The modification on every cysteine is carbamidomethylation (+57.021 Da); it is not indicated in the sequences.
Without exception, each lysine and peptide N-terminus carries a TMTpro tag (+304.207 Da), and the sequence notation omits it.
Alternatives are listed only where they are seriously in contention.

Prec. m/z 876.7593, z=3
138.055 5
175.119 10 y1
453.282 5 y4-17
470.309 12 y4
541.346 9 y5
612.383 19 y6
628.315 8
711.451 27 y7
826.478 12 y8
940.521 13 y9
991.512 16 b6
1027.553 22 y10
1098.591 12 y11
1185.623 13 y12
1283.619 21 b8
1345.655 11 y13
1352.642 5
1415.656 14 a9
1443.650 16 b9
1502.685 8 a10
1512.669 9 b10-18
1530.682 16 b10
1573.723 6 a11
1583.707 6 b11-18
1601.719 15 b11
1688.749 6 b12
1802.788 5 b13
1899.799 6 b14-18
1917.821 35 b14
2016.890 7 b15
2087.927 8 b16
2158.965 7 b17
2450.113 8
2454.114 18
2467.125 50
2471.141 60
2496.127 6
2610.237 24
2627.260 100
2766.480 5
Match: REQSGEYECSASNDVAAPVVR (prob. 99%)
Mods: only the fixed ones | Formula: C102[13C]7H175N31[15N]2O40S | Monoisotopic mass: 2627.2570 Da | Error: -0.4 ppm | Explained intensity: 56% | Bonds covered: 12 of 20 | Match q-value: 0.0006 | Protein: Neurotrimin (Ntm, Q62718) | Protein positions: 193-213 | Species: Rattus norvegicus | Measured neutral mass: 2627.256 Da | Specificity: one end was not made by the enzyme | Residues the ladder does not order: R1-E6, Y7-E8, P18-V20

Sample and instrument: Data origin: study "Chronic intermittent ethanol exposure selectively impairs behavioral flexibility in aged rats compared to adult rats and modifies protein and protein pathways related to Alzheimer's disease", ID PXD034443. This one is from Rattus norvegicus. Sample conditions: material: hippocampus; time: young adult (8 weeks old at start); tmt mix: ethanol gavage and water gavage rats; fraction: 6. The digesting enzyme was trypsin. MS/MS acquired on Q Exactive HF.